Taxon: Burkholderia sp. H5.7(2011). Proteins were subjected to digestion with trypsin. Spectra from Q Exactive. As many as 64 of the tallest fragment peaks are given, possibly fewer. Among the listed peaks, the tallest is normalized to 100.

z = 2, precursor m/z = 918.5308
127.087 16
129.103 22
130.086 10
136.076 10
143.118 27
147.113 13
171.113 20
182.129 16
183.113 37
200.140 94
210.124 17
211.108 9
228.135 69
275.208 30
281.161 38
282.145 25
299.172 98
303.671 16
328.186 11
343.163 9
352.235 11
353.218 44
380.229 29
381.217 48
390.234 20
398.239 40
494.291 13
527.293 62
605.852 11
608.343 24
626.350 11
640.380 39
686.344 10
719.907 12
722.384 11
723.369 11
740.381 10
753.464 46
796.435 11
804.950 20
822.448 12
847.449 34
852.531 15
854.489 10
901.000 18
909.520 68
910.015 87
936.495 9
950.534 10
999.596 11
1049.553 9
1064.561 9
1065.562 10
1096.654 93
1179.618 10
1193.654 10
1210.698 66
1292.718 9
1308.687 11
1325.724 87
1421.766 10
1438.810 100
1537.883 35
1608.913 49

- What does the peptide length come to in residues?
  It has 16 residues.

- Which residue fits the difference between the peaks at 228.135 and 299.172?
  Observed difference: 71.037. Matching residue: alanine (A). Residue mass: 71.037.

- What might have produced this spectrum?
  QVAVLDNPFVLLHDKK (99%)

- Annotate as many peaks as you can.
  147.113 is y1, 275.208 is y2, 390.234 is y3, 527.293 is y4, 640.380 is y5, 753.464 is y6, 852.531 is y7, 999.596 is y8, 1096.654 is y9, 1210.698 is y10, 605.852 is y10^2, 1325.724 is y11, 1438.810 is y12, 719.907 is y12^2, 1537.883 is y13, 1608.913 is y14, 804.950 is y14^2, 854.489 is y15^2, 228.135 is b2, 299.172 is b3, 398.239 is b4, 626.350 is b6, 129.103 is y1-H2O, 130.086 is y1-NH3, 1193.654 is y10-NH3, 1308.687 is y11-NH3, 1421.766 is y12-NH3, 796.435 is y14-NH3^2, 210.124 is b2-H2O, 211.108 is b2-NH3, 281.161 is b3-H2O, 282.145 is b3-NH3, 380.229 is b4-H2O, 381.217 is b4-NH3, 494.291 is b5-NH3, 608.343 is b6-H2O, 722.384 is b7-H2O, 723.369 is b7-NH3, 1065.562 is b10-H2O, 1292.718 is b12-NH3, 200.140 is a2, 909.520 is precursor-H2O^2, 910.015 is precursor-NH3^2, 143.118 is internal VA-CO, 171.113 is internal VA, 328.186 is internal VLD, 343.163 is internal LDN

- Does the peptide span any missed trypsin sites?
  Total missed: 1 (after K15).